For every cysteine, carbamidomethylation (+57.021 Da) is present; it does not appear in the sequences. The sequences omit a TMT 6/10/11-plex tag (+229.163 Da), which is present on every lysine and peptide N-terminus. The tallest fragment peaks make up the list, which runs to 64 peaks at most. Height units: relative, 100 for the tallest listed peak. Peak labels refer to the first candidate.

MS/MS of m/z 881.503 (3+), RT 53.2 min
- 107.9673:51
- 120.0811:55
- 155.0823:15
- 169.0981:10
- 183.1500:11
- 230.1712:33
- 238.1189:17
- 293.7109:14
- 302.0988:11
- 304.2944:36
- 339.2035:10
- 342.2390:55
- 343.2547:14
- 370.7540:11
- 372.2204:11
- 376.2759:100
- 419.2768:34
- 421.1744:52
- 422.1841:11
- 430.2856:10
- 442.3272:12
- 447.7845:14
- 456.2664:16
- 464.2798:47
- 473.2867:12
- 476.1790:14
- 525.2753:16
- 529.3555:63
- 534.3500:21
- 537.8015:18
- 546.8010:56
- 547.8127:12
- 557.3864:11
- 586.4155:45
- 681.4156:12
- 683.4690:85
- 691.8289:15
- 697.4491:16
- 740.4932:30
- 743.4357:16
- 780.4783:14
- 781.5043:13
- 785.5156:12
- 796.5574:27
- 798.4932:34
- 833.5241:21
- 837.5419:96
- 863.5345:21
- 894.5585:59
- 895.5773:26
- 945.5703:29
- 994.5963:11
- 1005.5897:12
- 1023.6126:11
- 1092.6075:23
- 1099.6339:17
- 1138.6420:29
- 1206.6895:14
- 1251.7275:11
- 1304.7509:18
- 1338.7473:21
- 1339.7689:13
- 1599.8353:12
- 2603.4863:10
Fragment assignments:
376.2759  y1
586.4155  y3
293.7109  y3^2
683.4690  y4
342.2390  y4^2
740.4932  y5
370.7540  y5^2
837.5419  y6
419.2768  y6^2
894.5585  y7
447.7845  y7^2
1023.6126  y8
1138.6420  y9
1251.7275  y10
1338.7473  y11
343.2547  b1
430.2856  b2
529.3555  b3
697.4491  b5
798.4932  b6
945.5703  b7
1092.6075  b8
1304.7509  b10
1005.5897  y8-H2O
780.4783  b6-H2O
155.0823  int(GP)
169.0981  int(PA)
302.0988  int(DEG)
120.0811  imm(F)
230.1712  cleaved tag
Best candidate: LSVPATFM[Oxidation]LVSLDEGPGPPIK
Confidence: 99%
Modifications: oxidation on M8
Intensity explained: 59%
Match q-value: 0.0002
Neutral mass: 2641.487 Da

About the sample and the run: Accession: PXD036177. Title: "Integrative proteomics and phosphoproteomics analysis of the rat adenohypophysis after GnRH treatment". The origin of the sample is Rattus norvegicus. Sample details: material: adenohypophysis; multiplexed conditions: negative control and GnRH (gonadorelin) treated. Protease: trypsin. MS/MS on Q Exactive HF, fragmentation by HCD.